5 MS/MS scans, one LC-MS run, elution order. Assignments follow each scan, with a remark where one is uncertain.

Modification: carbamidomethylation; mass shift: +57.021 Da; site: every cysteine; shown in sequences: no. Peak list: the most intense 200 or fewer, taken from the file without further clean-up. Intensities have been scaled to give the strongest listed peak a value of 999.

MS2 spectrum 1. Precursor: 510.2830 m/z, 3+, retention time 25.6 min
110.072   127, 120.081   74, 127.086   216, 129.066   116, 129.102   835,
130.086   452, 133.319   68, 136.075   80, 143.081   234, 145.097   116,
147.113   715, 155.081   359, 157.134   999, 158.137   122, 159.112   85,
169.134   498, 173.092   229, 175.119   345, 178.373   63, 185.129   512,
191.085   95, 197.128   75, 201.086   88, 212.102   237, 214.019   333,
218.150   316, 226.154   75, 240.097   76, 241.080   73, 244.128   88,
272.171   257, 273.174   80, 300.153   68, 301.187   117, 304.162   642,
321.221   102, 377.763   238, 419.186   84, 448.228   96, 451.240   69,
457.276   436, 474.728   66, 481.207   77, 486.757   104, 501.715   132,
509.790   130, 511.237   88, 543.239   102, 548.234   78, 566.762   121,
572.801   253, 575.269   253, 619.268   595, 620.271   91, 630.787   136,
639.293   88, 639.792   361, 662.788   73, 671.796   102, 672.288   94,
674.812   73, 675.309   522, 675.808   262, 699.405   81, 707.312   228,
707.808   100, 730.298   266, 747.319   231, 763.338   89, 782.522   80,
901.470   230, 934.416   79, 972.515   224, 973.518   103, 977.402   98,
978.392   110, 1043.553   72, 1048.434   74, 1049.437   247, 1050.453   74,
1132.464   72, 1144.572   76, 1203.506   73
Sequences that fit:
1. KLKEVALQAEDER (prob. 95%)
Backbone bonds with an ion: 6 of 12
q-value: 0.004
Taxon: Dreissena polymorpha
Order not fixed by the main ion series: K1-L7
Fragment ions: 175.119 is y1, 304.162 is y2, 419.186 is y3, 548.234 is y4, 619.268 is y5, 747.319 is y6, 782.522 is b7, 730.298 is y6-NH3, 620.271 is y5 M+1
Probably mixed in: MGPVTAASDNKPNVK (3+), giving 147.113 is y1, 457.276 is y4, 901.470 is y8, 972.515 is y9, 1043.553 is y10

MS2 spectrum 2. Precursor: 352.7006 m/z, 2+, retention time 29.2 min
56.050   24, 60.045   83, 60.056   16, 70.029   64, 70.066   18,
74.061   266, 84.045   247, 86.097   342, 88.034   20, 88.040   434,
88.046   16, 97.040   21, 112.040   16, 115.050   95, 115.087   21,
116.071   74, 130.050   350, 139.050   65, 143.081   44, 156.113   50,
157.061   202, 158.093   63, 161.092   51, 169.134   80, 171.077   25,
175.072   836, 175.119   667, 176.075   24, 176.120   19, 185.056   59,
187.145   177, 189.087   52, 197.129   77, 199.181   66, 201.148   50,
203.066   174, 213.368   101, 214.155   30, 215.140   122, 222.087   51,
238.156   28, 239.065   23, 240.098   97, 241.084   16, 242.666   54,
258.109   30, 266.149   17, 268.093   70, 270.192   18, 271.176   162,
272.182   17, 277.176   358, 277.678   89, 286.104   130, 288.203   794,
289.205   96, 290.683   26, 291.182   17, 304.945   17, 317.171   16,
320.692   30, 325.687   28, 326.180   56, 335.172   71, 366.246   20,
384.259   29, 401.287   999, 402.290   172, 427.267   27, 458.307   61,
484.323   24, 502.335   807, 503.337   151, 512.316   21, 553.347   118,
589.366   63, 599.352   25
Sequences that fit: not identified

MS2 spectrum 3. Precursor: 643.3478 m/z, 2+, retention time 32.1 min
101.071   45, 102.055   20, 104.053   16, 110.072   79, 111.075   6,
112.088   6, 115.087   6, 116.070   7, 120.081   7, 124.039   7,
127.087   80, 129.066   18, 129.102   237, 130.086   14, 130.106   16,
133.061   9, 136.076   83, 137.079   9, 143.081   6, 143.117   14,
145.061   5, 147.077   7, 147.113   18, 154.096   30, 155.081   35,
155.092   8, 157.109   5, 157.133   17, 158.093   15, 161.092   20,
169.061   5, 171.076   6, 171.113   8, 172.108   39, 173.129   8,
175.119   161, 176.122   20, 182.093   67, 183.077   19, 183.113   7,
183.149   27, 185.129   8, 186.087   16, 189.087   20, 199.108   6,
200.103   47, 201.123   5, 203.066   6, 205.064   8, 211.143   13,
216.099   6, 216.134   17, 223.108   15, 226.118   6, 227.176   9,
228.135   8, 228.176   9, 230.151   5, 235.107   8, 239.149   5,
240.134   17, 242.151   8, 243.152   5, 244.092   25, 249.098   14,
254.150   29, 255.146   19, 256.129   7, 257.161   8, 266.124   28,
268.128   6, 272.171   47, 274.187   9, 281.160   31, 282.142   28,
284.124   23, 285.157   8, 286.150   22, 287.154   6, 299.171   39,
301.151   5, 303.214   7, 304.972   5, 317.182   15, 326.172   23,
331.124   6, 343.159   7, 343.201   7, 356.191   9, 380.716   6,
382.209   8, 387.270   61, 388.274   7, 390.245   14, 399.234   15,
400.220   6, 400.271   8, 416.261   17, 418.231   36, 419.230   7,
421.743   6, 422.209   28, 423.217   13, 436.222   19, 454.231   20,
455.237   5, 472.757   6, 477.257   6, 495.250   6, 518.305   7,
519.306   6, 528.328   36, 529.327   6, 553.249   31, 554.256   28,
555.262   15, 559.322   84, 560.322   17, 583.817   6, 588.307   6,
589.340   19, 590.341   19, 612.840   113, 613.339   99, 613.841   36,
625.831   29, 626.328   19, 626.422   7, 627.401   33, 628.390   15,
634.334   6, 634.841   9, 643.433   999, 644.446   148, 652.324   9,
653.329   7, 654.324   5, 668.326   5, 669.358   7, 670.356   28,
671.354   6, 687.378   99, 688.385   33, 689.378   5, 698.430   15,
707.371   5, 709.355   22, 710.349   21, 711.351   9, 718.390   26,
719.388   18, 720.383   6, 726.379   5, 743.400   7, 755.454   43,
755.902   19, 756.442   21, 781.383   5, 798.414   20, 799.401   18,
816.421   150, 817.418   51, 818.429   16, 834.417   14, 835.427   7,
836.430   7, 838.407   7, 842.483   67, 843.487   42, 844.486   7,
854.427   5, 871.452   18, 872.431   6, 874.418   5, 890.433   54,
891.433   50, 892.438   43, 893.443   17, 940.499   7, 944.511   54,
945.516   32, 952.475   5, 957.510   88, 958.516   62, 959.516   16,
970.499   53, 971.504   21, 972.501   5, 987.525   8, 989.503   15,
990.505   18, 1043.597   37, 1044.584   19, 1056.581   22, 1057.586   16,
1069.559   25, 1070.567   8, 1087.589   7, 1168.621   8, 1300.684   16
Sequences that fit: none found

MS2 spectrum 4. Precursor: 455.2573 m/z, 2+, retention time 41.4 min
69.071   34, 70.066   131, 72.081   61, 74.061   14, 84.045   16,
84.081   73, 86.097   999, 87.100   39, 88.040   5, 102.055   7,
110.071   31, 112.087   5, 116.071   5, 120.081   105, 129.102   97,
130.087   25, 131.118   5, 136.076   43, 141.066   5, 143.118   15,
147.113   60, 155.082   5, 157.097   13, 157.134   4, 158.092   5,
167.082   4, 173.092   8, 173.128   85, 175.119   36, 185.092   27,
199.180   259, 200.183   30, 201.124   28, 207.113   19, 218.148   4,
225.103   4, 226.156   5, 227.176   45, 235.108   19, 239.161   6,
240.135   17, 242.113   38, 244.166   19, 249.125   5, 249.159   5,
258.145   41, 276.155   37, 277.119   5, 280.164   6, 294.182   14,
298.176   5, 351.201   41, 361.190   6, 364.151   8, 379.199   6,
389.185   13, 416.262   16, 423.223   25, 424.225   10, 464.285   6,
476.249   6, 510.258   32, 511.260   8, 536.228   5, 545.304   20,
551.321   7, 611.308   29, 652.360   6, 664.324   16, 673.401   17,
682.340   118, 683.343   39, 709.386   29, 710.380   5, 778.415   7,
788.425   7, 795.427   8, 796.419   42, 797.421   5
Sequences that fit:
1. KETKFEK (prob. 70%)
Fragment ions: 147.113 is y1, 276.155 is y2, 423.223 is y3, 551.321 is y4, 652.360 is y5, 258.145 is b2, 129.102 is y1-H2O, 130.087 is y1-NH3, 240.135 is b2-H2O, 74.061 is T immonium, 84.045 is E-H2O immonium, 84.081 is K-NH3 immonium, 102.055 is E immonium, 120.081 is F immonium, 424.225 is y3 M+1
Probably mixed in: IPSIYDKEQLR (3+), giving 175.119 is y1, 298.176 is b3, 416.262 is y3, 545.304 is y4, 673.401 is y5, 788.425 is y6

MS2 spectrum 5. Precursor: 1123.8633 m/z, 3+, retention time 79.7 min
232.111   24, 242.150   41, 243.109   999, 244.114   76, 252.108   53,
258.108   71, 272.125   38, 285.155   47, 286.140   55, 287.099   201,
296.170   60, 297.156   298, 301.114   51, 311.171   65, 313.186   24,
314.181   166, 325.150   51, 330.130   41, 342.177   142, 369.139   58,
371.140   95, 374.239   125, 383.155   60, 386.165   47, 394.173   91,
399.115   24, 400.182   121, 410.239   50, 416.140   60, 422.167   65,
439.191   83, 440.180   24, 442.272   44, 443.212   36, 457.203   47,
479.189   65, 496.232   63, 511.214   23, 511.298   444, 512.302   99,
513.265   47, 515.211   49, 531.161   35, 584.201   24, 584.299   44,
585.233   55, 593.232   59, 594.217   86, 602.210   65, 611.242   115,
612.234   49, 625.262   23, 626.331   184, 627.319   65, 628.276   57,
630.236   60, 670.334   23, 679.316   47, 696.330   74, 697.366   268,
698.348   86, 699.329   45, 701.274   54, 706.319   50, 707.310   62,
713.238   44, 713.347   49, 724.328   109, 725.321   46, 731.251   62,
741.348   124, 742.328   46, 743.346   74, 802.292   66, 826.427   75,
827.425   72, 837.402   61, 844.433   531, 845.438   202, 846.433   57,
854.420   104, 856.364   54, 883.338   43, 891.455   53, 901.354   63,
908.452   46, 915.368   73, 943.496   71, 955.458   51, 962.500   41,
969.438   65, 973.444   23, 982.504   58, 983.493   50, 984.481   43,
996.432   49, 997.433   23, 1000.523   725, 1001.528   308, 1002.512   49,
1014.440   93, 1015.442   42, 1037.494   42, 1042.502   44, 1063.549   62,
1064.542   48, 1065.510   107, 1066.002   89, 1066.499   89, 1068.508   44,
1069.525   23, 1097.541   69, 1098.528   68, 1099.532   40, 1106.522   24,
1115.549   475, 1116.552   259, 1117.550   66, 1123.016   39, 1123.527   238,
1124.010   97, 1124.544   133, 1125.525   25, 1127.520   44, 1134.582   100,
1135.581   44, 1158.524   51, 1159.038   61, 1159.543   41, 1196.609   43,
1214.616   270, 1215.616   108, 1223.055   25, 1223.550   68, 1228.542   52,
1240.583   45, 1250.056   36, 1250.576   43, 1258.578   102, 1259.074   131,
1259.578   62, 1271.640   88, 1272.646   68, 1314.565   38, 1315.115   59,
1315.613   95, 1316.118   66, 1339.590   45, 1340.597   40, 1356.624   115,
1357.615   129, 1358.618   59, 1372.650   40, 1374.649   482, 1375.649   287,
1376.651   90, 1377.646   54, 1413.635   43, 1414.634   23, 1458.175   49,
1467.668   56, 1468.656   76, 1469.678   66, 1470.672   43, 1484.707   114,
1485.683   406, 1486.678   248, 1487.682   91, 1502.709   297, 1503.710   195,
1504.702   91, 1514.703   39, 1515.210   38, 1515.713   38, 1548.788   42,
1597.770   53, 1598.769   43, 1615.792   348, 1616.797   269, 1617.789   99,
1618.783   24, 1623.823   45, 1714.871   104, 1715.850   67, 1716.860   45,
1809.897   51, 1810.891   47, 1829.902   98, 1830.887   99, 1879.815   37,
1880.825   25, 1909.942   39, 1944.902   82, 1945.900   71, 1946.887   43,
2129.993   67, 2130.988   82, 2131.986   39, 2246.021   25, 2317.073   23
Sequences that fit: no peptide assigned

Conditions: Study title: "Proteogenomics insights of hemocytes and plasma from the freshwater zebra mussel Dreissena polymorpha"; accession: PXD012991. Species of origin: Dreissena polymorpha. The peptides result from digestion with trypsin. MS/MS acquired on Q Exactive.